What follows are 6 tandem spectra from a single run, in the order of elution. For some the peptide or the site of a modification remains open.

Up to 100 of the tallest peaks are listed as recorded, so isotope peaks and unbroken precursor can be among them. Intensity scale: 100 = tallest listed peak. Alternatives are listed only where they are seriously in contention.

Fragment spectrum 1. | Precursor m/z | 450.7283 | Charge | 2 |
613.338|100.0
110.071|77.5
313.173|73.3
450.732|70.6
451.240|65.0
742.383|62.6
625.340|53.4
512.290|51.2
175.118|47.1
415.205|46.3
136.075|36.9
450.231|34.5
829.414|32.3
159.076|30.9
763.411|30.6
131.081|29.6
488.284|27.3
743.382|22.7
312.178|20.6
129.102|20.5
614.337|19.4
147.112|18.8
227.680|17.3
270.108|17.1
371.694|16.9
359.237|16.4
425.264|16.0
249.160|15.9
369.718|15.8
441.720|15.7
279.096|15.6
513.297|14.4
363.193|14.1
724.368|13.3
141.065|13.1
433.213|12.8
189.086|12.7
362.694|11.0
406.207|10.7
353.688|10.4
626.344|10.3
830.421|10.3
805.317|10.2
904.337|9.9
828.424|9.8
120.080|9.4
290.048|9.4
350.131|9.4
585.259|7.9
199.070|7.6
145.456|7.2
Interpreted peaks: y1 +R (175.118); y2 +H (312.178); y3 +L (425.264); y4 +S (512.290); y5 +T (613.338); y6 +E (742.383); y6++ (371.694); y7 +S (829.414); y7++ (415.205); b2 +AS (159.076); y6-H2O (724.368); y6-H2O++ (362.694); y7-H2O++ (406.207); b2-H2O (141.065); b3-H2O (270.108); a2 (131.081); parent-H2O++ (441.720); TS internal (189.086); imm(H) (110.071); y4 13C (513.297); y5 13C (614.337); y6 13C (743.382); y7 13C (830.421)
Best candidate: ASETSLHR - 99%
Elemental formula: C36H61N13O14
Calculated monoisotopic mass: 899.4461 Da
Error: -4.5 ppm
Cleavages seen: 7 of 7
Protein match: Early endosome antigen 1 (EEA1, Q15075)
Location: 355-362
Measured neutral mass: 899.442 Da
Termini: one end was not made by the enzyme

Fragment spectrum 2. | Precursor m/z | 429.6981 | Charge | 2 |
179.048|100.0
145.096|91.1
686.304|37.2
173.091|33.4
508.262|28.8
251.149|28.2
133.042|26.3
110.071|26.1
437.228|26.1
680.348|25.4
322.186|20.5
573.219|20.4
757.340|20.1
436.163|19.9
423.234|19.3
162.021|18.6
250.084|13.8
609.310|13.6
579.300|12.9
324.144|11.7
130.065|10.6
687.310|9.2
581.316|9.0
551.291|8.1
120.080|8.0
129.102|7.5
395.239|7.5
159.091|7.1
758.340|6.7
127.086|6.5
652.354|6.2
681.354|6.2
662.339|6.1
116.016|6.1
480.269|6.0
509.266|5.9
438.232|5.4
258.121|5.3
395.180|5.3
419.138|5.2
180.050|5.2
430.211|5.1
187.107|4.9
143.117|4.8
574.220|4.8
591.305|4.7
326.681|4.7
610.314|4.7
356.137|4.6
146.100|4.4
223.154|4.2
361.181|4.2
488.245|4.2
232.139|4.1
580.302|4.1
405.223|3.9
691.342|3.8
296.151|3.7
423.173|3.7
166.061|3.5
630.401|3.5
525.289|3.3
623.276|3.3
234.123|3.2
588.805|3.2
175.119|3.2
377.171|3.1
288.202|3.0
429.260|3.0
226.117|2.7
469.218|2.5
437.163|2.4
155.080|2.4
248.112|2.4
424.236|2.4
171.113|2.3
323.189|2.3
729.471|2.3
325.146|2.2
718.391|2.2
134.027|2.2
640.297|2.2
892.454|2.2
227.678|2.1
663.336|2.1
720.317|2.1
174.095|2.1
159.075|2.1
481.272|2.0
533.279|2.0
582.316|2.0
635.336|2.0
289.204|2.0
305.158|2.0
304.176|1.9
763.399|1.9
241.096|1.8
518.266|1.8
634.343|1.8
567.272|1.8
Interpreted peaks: y1 +C[Carbamidomethyl] (179.048); y2 +A (250.084); y3 +W (436.163); y4 +H (573.219); y5 +L (686.304); y6 +A (757.340); b2 +TA (173.091); b4 +LH (423.234); b5 +W (609.310); b5++ (305.158); b6 +A (680.348); b2-H2O (155.080); b4-H2O (405.223); b5-H2O (591.305); b5-H2O++ (296.151); b6-H2O (662.339); a2 (145.096); a4 (395.239); a5 (581.316); a6 (652.354); LH-CO internal (223.154); LH internal (251.149); WA internal (258.121); ALH internal (322.186); HW internal (324.144); HWA internal (395.180); LHW internal (437.228); ALHW internal (508.262); imm(H) (110.071); imm(C(cam)) (133.042); imm(W) (159.091); a2 13C (146.100); b2 13C (174.095); y1 13C (180.050); ALH internal 13C (323.189); HW internal 13C (325.146); b4 13C (424.236); y3 13C (437.163); LHW internal 13C (438.232); ALHW internal 13C (509.266); y4 13C (574.220); a5 13C (582.316); b5 13C (610.314); b6 13C (681.354); y5 13C (687.310); y6 13C (758.340)
Best candidate: TALHWAC[Carbamidomethyl] - 99%
Elemental formula: C38H55N11O10S
Calculated monoisotopic mass: 857.3854 Da
Error: -4.4 ppm
Cleavages seen: 6 of 6
Measured neutral mass: 857.382 Da
Termini: one end was not made by the enzyme

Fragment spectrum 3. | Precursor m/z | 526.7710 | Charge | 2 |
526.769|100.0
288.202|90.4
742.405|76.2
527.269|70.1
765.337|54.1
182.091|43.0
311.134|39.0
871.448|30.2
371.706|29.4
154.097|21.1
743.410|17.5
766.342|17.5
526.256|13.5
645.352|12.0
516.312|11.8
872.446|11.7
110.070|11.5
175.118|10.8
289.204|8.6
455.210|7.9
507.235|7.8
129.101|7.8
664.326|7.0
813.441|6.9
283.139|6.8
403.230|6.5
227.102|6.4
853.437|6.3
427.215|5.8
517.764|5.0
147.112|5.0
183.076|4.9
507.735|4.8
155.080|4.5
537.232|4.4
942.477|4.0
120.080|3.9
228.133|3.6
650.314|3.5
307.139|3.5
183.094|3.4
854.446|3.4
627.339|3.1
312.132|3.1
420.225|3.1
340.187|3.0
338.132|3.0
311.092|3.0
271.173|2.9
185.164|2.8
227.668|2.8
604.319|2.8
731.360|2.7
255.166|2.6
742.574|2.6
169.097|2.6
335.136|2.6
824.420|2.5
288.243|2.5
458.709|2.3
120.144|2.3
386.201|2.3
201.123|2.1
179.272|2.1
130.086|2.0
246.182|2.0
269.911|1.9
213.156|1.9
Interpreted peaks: none made
Best candidate: no peptide assigned
Measured neutral mass: 1051.527 Da

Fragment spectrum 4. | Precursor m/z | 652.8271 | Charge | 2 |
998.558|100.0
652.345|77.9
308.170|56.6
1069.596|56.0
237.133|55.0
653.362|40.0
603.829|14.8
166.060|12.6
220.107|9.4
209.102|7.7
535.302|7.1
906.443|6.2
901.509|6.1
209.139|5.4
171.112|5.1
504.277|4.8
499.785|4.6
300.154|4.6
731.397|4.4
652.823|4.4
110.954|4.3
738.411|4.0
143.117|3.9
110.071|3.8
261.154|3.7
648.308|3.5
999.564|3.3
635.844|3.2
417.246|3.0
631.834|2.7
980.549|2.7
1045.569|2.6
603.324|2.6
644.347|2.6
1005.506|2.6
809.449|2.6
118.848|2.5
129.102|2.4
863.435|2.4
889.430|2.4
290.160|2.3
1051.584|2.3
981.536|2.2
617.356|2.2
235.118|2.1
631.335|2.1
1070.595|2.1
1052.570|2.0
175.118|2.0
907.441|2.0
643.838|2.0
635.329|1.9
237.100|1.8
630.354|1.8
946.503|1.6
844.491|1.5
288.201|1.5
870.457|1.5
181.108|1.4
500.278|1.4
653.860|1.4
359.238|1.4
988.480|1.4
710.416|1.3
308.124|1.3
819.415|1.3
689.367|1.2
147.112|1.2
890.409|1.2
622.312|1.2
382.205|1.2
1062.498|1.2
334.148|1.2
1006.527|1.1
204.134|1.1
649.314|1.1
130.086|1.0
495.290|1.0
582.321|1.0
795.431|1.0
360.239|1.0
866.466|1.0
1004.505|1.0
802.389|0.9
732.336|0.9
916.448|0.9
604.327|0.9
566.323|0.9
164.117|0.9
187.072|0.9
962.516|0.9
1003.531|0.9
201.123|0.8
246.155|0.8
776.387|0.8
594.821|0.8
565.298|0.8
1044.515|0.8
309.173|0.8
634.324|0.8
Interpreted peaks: y1 +R (175.118); y2 +A (246.155); y3 +I (359.238); y5 +C[Carbamidomethyl]E (648.308); y6 +K[Carbamyl] (819.415); y7 +S (906.443); y8 +V (1005.506); b2 +GL (171.112); b3 +E (300.154); y6-NH3 (802.389); y8-NH3 (988.480); a2 (143.117); y5 13C (649.314); y7 13C (907.441)
Best candidate: GLEVSK[Carbamyl]C[Carbamidomethyl]EIAR - 40%; alternatively another sequence or form - 60%
Measured neutral mass: 1303.640 Da

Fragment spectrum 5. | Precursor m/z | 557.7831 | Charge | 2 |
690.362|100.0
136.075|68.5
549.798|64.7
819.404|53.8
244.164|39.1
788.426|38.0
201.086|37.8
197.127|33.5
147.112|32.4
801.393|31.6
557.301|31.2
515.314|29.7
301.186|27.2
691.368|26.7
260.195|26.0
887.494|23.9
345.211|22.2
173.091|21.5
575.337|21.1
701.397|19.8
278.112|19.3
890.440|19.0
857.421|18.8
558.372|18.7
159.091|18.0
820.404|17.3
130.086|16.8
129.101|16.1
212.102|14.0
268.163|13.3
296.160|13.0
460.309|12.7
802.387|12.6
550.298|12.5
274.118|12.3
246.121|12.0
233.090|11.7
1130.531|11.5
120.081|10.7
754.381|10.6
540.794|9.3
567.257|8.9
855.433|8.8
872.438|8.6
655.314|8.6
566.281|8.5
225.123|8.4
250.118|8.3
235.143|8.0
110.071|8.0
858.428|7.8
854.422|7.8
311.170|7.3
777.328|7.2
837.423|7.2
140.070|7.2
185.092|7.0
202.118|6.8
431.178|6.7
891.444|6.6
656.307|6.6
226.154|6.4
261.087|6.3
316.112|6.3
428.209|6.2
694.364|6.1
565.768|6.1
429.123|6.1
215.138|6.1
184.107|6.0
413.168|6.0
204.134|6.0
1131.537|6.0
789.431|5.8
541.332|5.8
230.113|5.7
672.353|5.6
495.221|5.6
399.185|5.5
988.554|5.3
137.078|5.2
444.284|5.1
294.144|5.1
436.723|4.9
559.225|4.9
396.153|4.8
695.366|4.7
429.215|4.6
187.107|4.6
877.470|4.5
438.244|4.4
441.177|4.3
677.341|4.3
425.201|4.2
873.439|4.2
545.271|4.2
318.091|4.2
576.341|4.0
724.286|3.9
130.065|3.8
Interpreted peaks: y1 +K (147.112); y2 +L (260.195); y4 +SI (460.309); y5 +D (575.337); y6 +D (690.362); y7 +E (819.404); y8 +A (890.440); b2 +[Glu->pyro-Glu]-EL (225.123); b3 +A (296.160); b4 +E (425.201); y1-H2O (129.101); y1-NH3 (130.086); y6-H2O (672.353); y7-H2O (801.393); y8-H2O (872.438); y8-H2O++ (436.723); a2 (197.127); a3 (268.163); AED internal (316.112); DDS internal (318.091); DDSI internal (431.178); y5 13C (576.341); y6 13C (691.368); y7 13C (820.404); y8-H2O 13C (873.439); y8 13C (891.444)
Best candidate: [Glu->pyro-Glu]-ELAEDDSILK - 75%; alternatively another sequence or form - 25%
Measured neutral mass: 1113.552 Da

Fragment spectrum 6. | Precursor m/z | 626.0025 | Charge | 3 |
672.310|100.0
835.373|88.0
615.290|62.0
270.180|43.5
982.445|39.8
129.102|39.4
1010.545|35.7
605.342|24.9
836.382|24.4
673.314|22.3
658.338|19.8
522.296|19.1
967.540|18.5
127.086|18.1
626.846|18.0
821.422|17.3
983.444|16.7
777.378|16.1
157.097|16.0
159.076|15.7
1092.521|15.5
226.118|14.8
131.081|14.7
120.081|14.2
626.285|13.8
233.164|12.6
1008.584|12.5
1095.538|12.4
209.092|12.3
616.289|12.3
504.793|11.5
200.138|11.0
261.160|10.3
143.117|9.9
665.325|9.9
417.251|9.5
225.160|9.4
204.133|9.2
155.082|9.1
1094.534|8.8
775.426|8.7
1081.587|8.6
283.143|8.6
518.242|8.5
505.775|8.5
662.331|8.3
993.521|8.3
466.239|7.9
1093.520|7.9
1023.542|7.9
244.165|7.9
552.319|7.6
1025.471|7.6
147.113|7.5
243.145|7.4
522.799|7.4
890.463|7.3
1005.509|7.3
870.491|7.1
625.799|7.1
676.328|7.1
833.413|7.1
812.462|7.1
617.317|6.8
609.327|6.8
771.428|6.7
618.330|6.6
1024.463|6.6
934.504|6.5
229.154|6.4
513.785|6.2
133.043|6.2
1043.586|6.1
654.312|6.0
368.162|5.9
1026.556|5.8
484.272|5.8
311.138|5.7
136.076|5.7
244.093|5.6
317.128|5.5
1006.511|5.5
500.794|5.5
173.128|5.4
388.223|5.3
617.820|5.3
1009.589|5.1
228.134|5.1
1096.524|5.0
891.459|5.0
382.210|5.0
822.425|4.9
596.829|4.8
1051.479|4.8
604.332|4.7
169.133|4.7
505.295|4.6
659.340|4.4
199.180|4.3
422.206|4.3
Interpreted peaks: y1 +K (147.113); y2 +P (244.165); y7 (775.426); y7++ (388.223); y9 +PK[Carbamyl] (1043.586); y9++ (522.296); b2 +GP (155.082); b8 (665.325); b10 +PA (833.413); y1-H2O (129.102); y9-NH3 (1026.556); y9-NH3++ (513.785); a2 (127.086); imm(F) (120.081); y9++ 13C (522.799)
Best candidate: GPPASSPAPAPK[Carbamyl]FSPVTPK - 30%; alternatively another sequence or form - 70%
Measured neutral mass: 1874.986 Da

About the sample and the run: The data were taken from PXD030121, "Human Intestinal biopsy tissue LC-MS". Derived from Homo sapiens. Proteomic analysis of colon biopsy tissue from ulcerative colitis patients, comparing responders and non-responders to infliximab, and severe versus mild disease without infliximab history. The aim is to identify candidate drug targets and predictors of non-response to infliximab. The digestion used trypsin. Instrument: Orbitrap Exploris 480, HCD.